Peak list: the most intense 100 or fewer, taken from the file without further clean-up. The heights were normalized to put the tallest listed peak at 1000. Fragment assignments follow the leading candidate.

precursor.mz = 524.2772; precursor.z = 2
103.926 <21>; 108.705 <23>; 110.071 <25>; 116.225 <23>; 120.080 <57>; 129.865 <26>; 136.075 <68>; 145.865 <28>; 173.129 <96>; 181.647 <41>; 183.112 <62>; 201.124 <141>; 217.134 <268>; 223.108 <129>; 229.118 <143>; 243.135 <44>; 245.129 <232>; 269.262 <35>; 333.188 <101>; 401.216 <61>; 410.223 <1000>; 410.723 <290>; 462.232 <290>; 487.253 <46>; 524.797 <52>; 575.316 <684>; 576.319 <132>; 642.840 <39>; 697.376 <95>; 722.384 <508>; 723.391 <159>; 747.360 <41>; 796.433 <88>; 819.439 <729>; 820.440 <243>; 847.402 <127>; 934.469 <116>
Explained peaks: 333.188 y3+ +ASR, 462.232 y4+ +E, 575.316 y5+ +L, 722.384 y6+ +F, 819.439 y7+ +P, 410.223 y7++, 934.469 y8+ +D, 229.118 b2+ +ID, 223.108 y4-NH3++, 401.216 y7-H2O++, 201.124 a2+, 217.134 internal-PF-CO, 243.135 internal-LE, 245.129 internal-PF, 487.253 internal-PFLE, 120.080 imm F, 410.723 y7++ M+1, 576.319 y5+ M+1, 723.391 y6+ M+1, 820.440 y7+ M+1
Shortlist:
* IDPFLEASR [confident, 99%]
Modifications: none | Intensity explained: 86% | Source protein: 8-oxoguanine deaminase (FEAC_12620, A0A0D8FUH7) | Protein positions: 319-327 | Precursor neutral mass: 1046.540 Da

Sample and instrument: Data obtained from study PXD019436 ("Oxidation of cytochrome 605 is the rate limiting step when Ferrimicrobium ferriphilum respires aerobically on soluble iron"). The sample analysed here came from Ferrimicrobium acidiphilum DSM 19497. Conditions of this sample: strain: DSM 19497; material: cells. Proteolysis: trypsin. The spectra come from Orbitrap Fusion, and fragmentation was by HCD.